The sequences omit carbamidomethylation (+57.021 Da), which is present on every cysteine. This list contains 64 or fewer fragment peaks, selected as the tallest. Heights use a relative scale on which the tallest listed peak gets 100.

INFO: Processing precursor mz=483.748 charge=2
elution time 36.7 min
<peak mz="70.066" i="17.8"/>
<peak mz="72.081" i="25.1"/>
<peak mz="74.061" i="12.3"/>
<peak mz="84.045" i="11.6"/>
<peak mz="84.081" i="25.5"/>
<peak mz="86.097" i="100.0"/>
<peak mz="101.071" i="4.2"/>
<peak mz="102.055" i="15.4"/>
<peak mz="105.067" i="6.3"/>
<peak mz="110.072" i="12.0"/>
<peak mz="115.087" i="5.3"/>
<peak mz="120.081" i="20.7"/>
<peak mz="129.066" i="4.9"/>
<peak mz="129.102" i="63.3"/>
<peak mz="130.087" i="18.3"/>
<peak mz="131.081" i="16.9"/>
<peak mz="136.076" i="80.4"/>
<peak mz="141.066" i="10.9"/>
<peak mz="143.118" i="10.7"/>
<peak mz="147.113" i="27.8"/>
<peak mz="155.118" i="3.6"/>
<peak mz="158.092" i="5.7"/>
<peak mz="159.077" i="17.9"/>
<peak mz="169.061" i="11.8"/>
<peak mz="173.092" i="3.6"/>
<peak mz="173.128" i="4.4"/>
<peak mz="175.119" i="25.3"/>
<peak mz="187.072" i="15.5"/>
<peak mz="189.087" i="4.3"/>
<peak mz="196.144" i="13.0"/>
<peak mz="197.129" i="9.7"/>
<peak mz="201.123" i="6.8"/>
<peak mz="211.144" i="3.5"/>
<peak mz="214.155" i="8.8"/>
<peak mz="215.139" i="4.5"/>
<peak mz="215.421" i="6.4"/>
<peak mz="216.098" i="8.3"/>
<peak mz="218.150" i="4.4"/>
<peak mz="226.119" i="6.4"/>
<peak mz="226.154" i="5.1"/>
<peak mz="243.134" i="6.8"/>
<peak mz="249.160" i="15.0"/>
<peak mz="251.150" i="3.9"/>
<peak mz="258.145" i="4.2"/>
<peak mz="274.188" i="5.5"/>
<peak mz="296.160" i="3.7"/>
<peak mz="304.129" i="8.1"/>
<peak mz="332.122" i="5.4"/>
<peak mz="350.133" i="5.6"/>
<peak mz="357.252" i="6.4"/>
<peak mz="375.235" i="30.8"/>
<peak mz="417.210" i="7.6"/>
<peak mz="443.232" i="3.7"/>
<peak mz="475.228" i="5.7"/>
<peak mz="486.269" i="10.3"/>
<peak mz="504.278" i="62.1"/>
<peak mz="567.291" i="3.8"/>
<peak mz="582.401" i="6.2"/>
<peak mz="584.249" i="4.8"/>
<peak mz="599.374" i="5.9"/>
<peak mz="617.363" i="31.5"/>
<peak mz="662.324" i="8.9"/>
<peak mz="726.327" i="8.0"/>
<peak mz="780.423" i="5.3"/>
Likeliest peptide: EGYIETVR (0.99)
Modifications: none | Matched intensity: 54% | Bonds covered: 6 of 7 | Source protein: Thioredoxin domain-containing protein (Esi_0538_0003, D8LPV4) | Position in protein: 162-169
Annotated peaks:
mz,ion
72.08,imm(V)
74.06,imm(T)
84.05,imm(E-H2O)
86.10,imm(L/I)
102.06,a1+
136.08,imm(Y)
158.09,y1-NH3+
159.08,a2+
169.06,b2-H2O+
173.13,int. TV-CO
175.12,y1+
187.07,b2+
201.12,int. TV
215.14,int. IE-CO
243.13,int. IE
274.19,y2+
332.12,b3-H2O+
350.13,b3+
375.24,y3+
486.27,y4-H2O+
504.28,y4+
617.36,y5+
780.42,y6+

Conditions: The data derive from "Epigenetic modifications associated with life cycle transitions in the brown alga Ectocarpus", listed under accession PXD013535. The sample was sourced from Ectocarpus siliculosus. Sample details: strain: Ec32; material: histones from isolated nuclei; extract: acid-extracted histones, SDS-PAGE gel band, protease digest. Proteins were cut into peptides with trypsin. Fragmentation was carried out by HCD, with Q Exactive HF-X as the instrument.